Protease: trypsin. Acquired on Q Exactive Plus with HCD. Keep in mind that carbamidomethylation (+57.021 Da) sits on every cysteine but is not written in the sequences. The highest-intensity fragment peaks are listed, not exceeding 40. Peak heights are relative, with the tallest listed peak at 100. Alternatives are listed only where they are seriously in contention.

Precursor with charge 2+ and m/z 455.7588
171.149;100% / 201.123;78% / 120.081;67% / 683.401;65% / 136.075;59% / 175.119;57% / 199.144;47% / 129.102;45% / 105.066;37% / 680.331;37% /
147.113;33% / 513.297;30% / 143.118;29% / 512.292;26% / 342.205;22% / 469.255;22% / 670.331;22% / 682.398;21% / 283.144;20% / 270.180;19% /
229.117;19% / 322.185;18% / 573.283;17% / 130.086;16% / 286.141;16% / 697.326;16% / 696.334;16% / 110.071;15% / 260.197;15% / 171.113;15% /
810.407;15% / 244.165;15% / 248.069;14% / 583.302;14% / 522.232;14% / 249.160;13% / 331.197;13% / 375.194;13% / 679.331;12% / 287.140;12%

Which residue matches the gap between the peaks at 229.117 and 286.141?
Between the peaks lies a gap of 57.024, matching glycine (G), for which the residue mass is 57.021.

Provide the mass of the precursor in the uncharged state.
(m/z − 1.00728) × 2 = 909.503 Da.

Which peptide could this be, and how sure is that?
DLGITHVR (95%)

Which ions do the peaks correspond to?
175.119: y1 | 512.292: y4 | 682.398: y6 | 229.117: b2 | 286.141: b3 | 201.123: a2 | 110.071: imm. H

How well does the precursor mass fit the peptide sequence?
Error in ppm: -0.2 (calculated m/z 455.7589).